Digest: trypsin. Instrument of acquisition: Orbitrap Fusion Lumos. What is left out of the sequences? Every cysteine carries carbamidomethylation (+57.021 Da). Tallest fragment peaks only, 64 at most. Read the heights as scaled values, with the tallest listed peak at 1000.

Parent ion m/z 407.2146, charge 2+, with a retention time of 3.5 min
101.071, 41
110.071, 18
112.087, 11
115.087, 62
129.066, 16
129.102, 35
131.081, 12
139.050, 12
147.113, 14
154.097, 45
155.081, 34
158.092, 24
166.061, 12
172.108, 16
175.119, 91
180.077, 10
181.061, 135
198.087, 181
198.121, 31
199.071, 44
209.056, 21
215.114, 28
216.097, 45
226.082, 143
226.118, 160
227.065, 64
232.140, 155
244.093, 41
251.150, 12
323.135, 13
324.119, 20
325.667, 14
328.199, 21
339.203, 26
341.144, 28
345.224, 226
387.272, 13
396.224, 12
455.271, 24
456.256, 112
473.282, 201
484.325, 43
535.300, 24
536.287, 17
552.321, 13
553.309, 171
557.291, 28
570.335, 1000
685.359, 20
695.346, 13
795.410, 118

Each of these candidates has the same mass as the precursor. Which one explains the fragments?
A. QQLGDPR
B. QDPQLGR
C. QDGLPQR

QDPQLGR, choice B. Ion matches (b and y): 2 for A, 8 for B and 4 for C.

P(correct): 99%
Peaks accounted for:
- 570.335: y5
- 345.224: y3
- 473.282: y4
- 553.309: y5-NH3
- 226.118: internal PQ
- 232.140: y2
- 226.082: b2-H2O
- 456.256: y4-NH3
- 175.119: y1
- 227.065: b2-NH3
- 216.097: a2
- 244.093: b2
- 101.071: a1
- 215.114: y2-NH3
- 341.144: b3
- 339.203: internal PQL
- 455.271: y4-H2O
- 158.092: y1-NH3
- 328.199: y3-NH3
- 685.359: y6
- 324.119: b3-NH3
- 323.135: b3-H2O
- 396.224: internal PQLG
- 112.087: imm. R-NH3